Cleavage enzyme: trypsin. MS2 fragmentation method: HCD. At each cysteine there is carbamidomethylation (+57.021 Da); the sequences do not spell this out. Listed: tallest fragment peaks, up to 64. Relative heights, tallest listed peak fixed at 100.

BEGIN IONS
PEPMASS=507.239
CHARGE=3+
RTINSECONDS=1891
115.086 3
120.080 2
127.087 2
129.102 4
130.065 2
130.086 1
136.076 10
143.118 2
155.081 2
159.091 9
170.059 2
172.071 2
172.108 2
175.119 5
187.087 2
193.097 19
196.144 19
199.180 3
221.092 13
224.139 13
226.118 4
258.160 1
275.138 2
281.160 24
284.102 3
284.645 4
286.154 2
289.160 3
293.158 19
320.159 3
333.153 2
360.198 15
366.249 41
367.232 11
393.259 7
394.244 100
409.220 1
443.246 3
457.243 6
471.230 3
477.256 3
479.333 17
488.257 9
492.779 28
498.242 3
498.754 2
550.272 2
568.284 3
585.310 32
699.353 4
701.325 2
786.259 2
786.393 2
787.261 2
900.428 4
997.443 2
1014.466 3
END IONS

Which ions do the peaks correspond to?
{"175.119": "y1 +R", "289.160": "y2 +N", "360.198": "y3 +A", "488.257": "y4 +Q", "585.310": "y5 +P", "293.158": "y5^2", "699.353": "y6 +N", "900.428": "y9 +GGS", "1014.466": "y10 +N", "221.092": "b2 +GY", "320.159": "b3 +V", "471.230": "y4-NH3", "568.284": "y5-NH3", "284.645": "y5-NH3^2", "997.443": "y10-NH3", "193.097": "a2", "136.076": "imm. Y", "159.091": "imm. W"}

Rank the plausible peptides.
GYVWNGGSNPQANR
Confidence in the match: 0.99